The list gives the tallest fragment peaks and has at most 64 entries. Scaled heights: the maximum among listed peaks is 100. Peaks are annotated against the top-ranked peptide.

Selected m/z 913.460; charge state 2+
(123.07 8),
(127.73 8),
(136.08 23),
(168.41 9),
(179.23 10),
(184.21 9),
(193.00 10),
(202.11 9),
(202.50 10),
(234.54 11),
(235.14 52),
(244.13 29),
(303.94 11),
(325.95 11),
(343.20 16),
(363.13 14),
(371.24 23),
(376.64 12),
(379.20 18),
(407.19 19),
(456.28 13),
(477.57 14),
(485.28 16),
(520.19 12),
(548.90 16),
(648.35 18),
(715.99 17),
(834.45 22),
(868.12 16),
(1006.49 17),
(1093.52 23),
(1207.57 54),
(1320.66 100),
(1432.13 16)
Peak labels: 136.08 (immonium Y), 235.14 (a2), 244.13 (int(SGV)), 371.24 (y3), 379.20 (a4), 407.19 (b4), 485.28 (y4), 648.35 (y5), 834.45 (y7), 1006.49 (y9), 1093.52 (y10), 1207.57 (y11), 1320.66 (y12)
Match: VYSGVLNSGDSVYNPVR
How sure: 0.99
Chemical formula: C80H124N22O27
Explained intensity: 62%
Bond coverage: 9 of 16
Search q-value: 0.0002
Protein: Elongation factor G (fusA, A0A2K8UDK0)
Residues: 338-354
Order not fixed by the main ion series: V1-G4, G9-D10, S11-V12, P15-R17

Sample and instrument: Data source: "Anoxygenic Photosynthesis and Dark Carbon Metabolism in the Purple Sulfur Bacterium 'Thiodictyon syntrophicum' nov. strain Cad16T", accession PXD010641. The biological source of the sample is Candidatus Thiodictyon syntrophicum str. Cad16. Cell pellets lysed in sodium deoxycholate, sonicated, digested with iST kit; nanoLC C18 column, Q Exactive DDA, label-free quantification with MaxQuant. Recorded for this sample: strain: Cad16T; genome: GCA_002813775.1; material: cells from in situ dialysis bag culture; medium: autotrophic Pfennig's medium II; setting: Lake Cadagno chemocline, in situ. For digestion, trypsin was used. Setup: Q Exactive, HCD.